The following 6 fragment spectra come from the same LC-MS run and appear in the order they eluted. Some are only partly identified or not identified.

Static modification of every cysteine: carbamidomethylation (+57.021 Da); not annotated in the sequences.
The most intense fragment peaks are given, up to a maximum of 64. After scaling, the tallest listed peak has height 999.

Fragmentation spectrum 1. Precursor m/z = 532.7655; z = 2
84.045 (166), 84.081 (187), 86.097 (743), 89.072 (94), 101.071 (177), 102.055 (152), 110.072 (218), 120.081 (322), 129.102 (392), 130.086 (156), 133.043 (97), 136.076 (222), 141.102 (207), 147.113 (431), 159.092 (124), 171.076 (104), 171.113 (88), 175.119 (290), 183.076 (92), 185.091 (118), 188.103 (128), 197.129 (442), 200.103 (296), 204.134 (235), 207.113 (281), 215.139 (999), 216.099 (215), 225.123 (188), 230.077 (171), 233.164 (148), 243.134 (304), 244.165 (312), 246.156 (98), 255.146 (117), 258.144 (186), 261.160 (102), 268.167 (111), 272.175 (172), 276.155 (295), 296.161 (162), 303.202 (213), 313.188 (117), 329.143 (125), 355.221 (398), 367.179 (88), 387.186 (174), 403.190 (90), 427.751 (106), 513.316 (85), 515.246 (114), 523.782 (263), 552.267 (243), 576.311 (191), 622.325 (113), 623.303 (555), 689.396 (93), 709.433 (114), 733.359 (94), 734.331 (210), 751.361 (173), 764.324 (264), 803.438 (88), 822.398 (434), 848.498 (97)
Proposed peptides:
1. ELAQAFQ[Deamidated]EK (98%)
Chemical formula: C47H73N11O17; Monoisotopic mass: 1063.5186 Da; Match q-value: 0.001; Organism: Psylliodes chrysocephalus
Assignments: Imm-E-H2O = 84.045, Imm-K-NH3 = 84.081, Imm-L/I = 86.097, Imm-Q = 101.071, a1 = 102.055, Imm-F = 120.081, y1-H2O = 129.102, y1-NH3 = 130.086, y1 = 147.113, internal AQ = 200.103, a2 = 215.139, b2-H2O = 225.123, b2 = 243.134, y2-H2O = 258.144, y2 = 276.155, b3-H2O = 296.161, internal LAQ = 313.188, y6-H2O^2 = 367.179, y3-H2O = 387.186, y7-NH3^2 = 403.190, y4 = 552.267, y5 = 623.303, y6-NH3 = 734.331, y6 = 751.361, y7 = 822.398

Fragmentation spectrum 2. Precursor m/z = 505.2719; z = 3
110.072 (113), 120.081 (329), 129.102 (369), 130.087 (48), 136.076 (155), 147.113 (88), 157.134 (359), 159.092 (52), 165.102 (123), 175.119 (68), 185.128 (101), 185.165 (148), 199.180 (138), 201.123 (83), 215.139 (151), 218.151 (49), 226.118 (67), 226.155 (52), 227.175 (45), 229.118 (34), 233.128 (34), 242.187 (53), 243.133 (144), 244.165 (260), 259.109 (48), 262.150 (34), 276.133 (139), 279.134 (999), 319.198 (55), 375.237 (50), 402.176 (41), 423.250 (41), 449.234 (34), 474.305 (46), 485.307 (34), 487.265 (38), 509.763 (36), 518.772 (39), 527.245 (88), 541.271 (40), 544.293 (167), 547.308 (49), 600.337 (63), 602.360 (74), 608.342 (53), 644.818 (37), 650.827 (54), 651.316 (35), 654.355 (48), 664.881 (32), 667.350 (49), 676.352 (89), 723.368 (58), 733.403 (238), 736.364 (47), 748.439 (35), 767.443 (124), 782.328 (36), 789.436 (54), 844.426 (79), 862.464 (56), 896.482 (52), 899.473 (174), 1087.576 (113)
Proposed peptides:
1. APTQEPVIEEVTAK at M+2 (90%)
Chemical formula: C66H110N16O24; Monoisotopic mass: 1510.7879 Da; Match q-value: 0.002; Organism: Psylliodes chrysocephalus
Assignments: y1-H2O = 129.102, y1-NH3 = 130.087, y1 = 147.113, y2-NH3 = 201.123, y2 = 218.151, y3 = 319.198, b5 = 527.245, y5 = 547.308, y6 = 676.352, b7 = 723.368, y7 = 789.436

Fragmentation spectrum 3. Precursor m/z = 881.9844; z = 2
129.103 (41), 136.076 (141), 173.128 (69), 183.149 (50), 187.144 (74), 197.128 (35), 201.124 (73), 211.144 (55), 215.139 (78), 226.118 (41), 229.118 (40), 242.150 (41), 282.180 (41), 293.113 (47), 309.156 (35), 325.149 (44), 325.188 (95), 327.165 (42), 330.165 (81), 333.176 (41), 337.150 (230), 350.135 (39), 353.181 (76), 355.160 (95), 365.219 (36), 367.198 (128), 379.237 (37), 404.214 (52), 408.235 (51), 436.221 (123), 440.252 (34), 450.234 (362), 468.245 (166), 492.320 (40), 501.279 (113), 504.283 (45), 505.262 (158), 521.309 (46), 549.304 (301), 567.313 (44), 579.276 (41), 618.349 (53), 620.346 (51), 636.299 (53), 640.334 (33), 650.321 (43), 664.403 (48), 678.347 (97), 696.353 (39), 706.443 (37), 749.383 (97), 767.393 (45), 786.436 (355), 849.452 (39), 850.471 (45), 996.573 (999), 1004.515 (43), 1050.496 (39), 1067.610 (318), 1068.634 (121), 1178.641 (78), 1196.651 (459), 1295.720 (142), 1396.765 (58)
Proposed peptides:
1. D[Dehydrated]GVLTVEAPLPAITAGEK (85%)
Chemical formula: C79H131N19O26; Monoisotopic mass: 1761.9513 Da; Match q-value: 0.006; Organism: Psylliodes chrysocephalus
Assignments: y1-H2O = 129.103, internal TV-CO = 173.128, internal PL-CO = 183.149, internal LT-CO = 187.144, internal LT-H2O = 197.128, internal TV = 201.124, internal PL = 211.144, internal LT = 215.139, a3 = 226.118, internal VE = 229.118, internal APL = 282.180, internal TVE = 330.165, y3 = 333.176, b4 = 367.198, internal APLP = 379.237, y4 = 404.214, a5 = 440.252, b5-H2O = 450.234, b5 = 468.245, internal PLPAI = 492.320, y5 = 505.262, b6-H2O = 549.304, b6 = 567.313, y6 = 618.349, b7-H2O = 678.347, b7 = 696.353, b8-H2O = 749.383, b8 = 767.393, y8 = 786.436, y10 = 996.573, y11 = 1067.610, y12-H2O = 1178.641, y12 = 1196.651, y13 = 1295.720, y14 = 1396.765

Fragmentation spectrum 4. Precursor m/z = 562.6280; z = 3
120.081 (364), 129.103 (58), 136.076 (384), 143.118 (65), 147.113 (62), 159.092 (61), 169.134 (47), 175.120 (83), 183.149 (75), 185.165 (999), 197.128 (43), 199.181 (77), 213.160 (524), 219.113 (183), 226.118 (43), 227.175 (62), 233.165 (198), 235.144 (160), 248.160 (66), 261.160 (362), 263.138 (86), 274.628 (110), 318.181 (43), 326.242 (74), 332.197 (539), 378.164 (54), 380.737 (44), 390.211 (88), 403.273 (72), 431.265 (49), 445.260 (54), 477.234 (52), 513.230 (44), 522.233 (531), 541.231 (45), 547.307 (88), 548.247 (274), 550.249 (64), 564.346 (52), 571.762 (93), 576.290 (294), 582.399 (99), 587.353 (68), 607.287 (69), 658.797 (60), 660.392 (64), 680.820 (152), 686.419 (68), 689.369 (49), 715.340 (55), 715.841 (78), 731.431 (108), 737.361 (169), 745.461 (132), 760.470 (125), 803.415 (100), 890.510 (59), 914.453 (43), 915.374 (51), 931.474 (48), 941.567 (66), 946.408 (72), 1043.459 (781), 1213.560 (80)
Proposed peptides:
1. YVVDYIQNIWNTR at M+2 (90%)
Chemical formula: C78H114N20O22; Monoisotopic mass: 1682.8417 Da; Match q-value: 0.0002; Organism: Psylliodes chrysocephalus
Assignments: Imm-Y = 136.076, Imm-W = 159.092, y1 = 175.120, a2 = 235.144, b2 = 263.138, y3 = 390.211, b4 = 477.234, y4 = 576.290, y5 = 689.369, y6 = 803.415, y7-NH3 = 914.453, y7 = 931.474

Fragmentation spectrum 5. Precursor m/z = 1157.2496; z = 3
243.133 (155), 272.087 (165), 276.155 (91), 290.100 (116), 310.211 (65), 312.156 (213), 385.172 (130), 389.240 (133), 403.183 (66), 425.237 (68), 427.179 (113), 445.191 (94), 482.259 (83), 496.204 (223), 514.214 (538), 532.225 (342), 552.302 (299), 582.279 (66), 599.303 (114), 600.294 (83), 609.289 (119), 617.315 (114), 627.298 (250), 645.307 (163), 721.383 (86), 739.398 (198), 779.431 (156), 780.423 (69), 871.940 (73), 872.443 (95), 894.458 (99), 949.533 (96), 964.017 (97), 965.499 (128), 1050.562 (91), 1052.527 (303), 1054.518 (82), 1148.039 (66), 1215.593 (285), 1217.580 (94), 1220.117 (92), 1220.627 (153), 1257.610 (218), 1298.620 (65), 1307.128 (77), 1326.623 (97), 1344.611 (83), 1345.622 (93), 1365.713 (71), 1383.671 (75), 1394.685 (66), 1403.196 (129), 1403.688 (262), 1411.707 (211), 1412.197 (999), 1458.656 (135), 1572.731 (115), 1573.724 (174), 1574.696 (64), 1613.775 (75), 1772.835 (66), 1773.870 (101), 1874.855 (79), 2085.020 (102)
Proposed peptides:
1. EISDSIPLVGDKEPITSLN[Deamidated]NEYSADNIYLEK at M+2 (65%)
2. EISDSIPLVGDKEPITSLNN[Deamidated]EYSADNIYLEK at M+2 (15%)
3. EISDSIPLVGDKEPITSLNNEYSADNIYLEK at M+3 (10%)
Organism: Psylliodes chrysocephalus
Assignments for the first candidate: b2 = 243.133, internal SDS-H2O = 272.087, y2 = 276.155, internal SDS = 290.100, internal PLV = 310.211, b3-H2O = 312.156, y3 = 389.240, internal ISDS = 403.183, b4-H2O = 427.179, b4 = 445.191, internal PLVGD = 482.259, b5-H2O = 514.214, b5 = 532.225, y4 = 552.302, a6 = 617.315, b6-H2O = 627.298, b6 = 645.307, y6 = 779.431, y7 = 894.458, y8 = 965.499, y9 = 1052.527, y10 = 1215.593, y22^2 = 1257.610, y23-NH3^2 = 1298.620, y23^2 = 1307.128, y11-H2O = 1326.623, y11 = 1344.611, y11+i = 1345.622, y25-H2O^2 = 1403.196, y25-NH3^2 = 1403.688, y25^2 = 1412.197, y12 = 1458.656, y13 = 1573.724, y16 = 1874.855, y18 = 2085.020

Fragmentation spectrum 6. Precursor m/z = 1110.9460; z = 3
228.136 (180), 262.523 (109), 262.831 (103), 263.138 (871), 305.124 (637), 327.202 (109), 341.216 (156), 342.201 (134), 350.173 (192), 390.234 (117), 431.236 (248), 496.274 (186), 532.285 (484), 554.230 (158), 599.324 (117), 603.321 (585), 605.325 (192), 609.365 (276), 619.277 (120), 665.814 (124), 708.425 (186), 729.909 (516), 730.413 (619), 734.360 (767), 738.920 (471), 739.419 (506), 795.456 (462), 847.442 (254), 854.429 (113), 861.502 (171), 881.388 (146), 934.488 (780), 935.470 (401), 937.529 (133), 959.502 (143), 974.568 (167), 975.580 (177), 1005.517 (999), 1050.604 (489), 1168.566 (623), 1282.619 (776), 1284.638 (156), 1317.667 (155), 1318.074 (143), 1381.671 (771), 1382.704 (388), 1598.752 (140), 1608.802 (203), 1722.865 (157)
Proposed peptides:
1. IEGPLVVTQLLETTLLNLVNYASLMATNAAR at M+2 (98%)
Chemical formula: C148H250N38O46S; Monoisotopic mass: 3327.8112 Da; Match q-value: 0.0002; Organism: Psylliodes chrysocephalus
Assignments: internal LN = 228.136, internal NLV = 327.202, internal LLN = 341.216, y4 = 431.236, y5 = 532.285, y6 = 603.321, b6 = 609.365, b7 = 708.425, y7 = 734.360, y8 = 847.442, y9 = 934.488, b9 = 937.529, y18-H2O^2 = 959.502, y10 = 1005.517, b10 = 1050.604, y11 = 1168.566, y12 = 1282.619, y13 = 1381.671, y15 = 1608.802

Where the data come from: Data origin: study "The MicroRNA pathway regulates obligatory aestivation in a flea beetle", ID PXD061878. Source organism: Psylliodes chrysocephalus. For digestion, trypsin was used. The peptide ions were fragmented by HCD; the mass spectrometer was Q Exactive.